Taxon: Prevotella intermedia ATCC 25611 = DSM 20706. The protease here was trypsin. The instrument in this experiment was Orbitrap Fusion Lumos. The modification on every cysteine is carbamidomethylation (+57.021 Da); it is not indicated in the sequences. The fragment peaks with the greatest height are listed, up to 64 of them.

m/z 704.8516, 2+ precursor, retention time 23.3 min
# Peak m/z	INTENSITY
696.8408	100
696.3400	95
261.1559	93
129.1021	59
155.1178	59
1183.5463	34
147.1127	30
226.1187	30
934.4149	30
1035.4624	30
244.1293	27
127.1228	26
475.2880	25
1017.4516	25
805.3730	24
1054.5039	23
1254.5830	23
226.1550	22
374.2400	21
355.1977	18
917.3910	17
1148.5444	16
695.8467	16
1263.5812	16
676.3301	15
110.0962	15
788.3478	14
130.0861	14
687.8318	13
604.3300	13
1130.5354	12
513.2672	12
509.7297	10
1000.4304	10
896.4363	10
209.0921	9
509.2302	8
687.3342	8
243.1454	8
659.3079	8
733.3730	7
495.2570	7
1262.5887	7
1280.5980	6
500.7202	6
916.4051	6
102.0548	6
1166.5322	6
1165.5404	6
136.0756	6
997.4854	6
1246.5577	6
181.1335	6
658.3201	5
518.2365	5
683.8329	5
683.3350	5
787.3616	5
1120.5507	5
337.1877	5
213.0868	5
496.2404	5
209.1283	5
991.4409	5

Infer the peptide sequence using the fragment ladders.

For the precursor at m/z 704.8516 in charge state 2+, the neutral mass is 1407.689 Da.

The y ladder begins at 19.018 (water plus a proton) and is read from the C-terminus:
y1 147.1127: +128.0949 = K
y2 261.1559: +114.0432 = N
y3 374.2400: +113.0841 = L/I
y4 475.2880: +101.0480 = T
y5 604.3300: +129.0420 = E
y6 733.3730: +129.0430 = E
y7 896.4363: +163.0633 = Y
y8 997.4854: +101.0491 = T
y9 1054.5039: +57.0185 = G
y10 1183.5463: +129.0424 = E
y11 1254.5830: +71.0367 = A
Last y ion to MH+: 154.11 = K with the terminal +26.02

b series read N-terminus first; origin at a proton (1.007):
b1 155.1178: +154.1105 = K with the terminal +26.02
b2 226.1550: +71.0372 = A
b3 355.1977: +129.0427 = E
b5 513.2672: +158.0695 = a gap that fits A + S, or G + T (order open)
b6 676.3301: +163.0629 = Y
b7 805.3730: +129.0429 = E
b8 934.4149: +129.0419 = E
b9 1035.4624: +101.0475 = T
b10 1148.5444: +113.0820 = L/I
b11 1262.5887: +114.0443 = N
Difference between MH+ less water and the last b ion: 128.10 = K

The spectrum matches [Delta:H(2)C(2)]-KAEGTYEETLNK, whose calculated mass is 1407.688 Da. The ladders do not distinguish L from I.

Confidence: fairly high, 90%
Peak assignments: {"immonium E": 102.0548, "a1": 127.1228, "y1-H2O": 129.1021, "y1-NH3": 130.0861, "immonium Y": 136.0756, "y1": 147.1127, "b1": 155.1178, "b2-NH3": 209.1283, "b2": 226.1550, "y2-H2O": 243.1454, "y2-NH3": 244.1293, "y2": 261.1559, "b3-H2O": 337.1877, "b3": 355.1977, "y3": 374.2400, "y4": 475.2880, "b5-H2O": 495.2570, "b5-NH3": 496.2404, "b9-H2O++": 509.2302, "b9-H2O++ M+1": 509.7297, "b5": 513.2672, "b9++": 518.2365, "y5": 604.3300, "b6-H2O": 658.3201, "b6-NH3": 659.3079, "b6": 676.3301, "p-H2O++": 695.8467, "p-NH3++": 696.3400, "p-NH3++ M+1": 696.8408, "y6": 733.3730, "b7-H2O": 787.3616, "b7-NH3": 788.3478, "b7": 805.3730, "y7": 896.4363, "b8-H2O": 916.4051, "b8-NH3": 917.3910, "b8": 934.4149, "y8": 997.4854, "b9-H2O": 1017.4516, "b9": 1035.4624, "y9": 1054.5039, "a10": 1120.5507, "b10-H2O": 1130.5354, "b10": 1148.5444, "y10-H2O": 1165.5404, "y10": 1183.5463, "y11": 1254.5830, "b11": 1262.5887}